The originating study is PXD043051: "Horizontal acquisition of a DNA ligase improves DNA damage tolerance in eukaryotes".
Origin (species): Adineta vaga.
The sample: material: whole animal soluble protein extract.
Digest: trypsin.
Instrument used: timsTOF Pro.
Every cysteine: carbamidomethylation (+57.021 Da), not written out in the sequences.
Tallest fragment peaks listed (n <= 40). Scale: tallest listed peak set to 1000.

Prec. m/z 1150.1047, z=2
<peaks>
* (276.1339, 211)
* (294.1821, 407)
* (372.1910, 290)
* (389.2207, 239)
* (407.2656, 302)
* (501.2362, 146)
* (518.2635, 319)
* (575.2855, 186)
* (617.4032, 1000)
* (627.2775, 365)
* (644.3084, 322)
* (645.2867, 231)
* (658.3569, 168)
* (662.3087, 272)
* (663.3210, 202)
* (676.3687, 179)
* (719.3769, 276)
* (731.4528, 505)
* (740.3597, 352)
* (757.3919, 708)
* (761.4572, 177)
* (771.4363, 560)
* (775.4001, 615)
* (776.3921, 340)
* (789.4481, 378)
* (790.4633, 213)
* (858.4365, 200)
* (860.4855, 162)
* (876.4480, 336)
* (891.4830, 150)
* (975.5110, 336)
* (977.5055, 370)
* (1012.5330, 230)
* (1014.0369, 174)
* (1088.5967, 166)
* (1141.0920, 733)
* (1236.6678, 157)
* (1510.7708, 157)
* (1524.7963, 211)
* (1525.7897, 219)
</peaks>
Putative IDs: {"QFLEGSITTSFLDENPLLFK": 0.50, "QFLEGSITTSFLDENPILFK": 0.50}
Precursor neutral mass: 2298.195 Da
Identified fragments for the leading candidate: 294.1821 -> y2, 407.2656 -> y3, 617.4032 -> y5, 731.4528 -> y6, 860.4855 -> y7, 975.5110 -> y8, 1088.5967 -> y9, 1524.7963 -> y13, 891.4830 -> y16²⁺, 1012.5330 -> y18²⁺, 276.1339 -> b2, 389.2207 -> b3, 518.2635 -> b4, 575.2855 -> b5, 662.3087 -> b6, 775.4001 -> b7, 876.4480 -> b8, 977.5055 -> b9, 372.1910 -> b3-NH3, 501.2362 -> b4-NH3, 644.3084 -> b6-H2O, 645.2867 -> b6-NH3, 757.3919 -> b7-H2O, 858.4365 -> b8-H2O, 1141.0920 -> p-H2O²⁺, 1525.7897 -> y13 13C